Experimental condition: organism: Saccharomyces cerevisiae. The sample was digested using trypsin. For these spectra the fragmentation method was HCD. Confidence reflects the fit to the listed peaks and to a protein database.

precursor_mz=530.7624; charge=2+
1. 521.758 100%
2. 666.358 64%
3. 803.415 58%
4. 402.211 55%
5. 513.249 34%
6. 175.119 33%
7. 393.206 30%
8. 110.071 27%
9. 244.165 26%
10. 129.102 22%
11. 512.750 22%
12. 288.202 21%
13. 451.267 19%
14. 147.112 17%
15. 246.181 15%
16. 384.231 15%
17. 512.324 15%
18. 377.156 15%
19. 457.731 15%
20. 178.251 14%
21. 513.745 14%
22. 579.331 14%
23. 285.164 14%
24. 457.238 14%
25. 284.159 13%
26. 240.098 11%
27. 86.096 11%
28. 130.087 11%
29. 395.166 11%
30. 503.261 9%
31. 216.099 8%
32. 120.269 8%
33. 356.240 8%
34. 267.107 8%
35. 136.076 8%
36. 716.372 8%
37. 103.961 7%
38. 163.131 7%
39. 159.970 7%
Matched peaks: immonium L/I = 86.096; immonium H = 110.071; immonium Y = 136.076; y1 = 175.119; internal SQ = 216.099; b2-H2O = 240.098; y2 = 288.202; b3-H2O = 377.156; y6-H2O^2 = 393.206; b3 = 395.166; y6^2 = 402.211; y3 = 451.267; y7-H2O^2 = 457.238; y7-NH3^2 = 457.731; p-H2O^2 = 521.758; y4 = 579.331; y5 = 666.358; y6 = 803.415
ID: EQHSQYLR
ID confidence: 0.99
Other candidates: none in contention
Modified residues: none | Elemental formula: C45H69N15O15 | Backbone bonds with an ion: 6 of 7 | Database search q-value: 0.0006 | Order not shown by the fragments: E1-Q2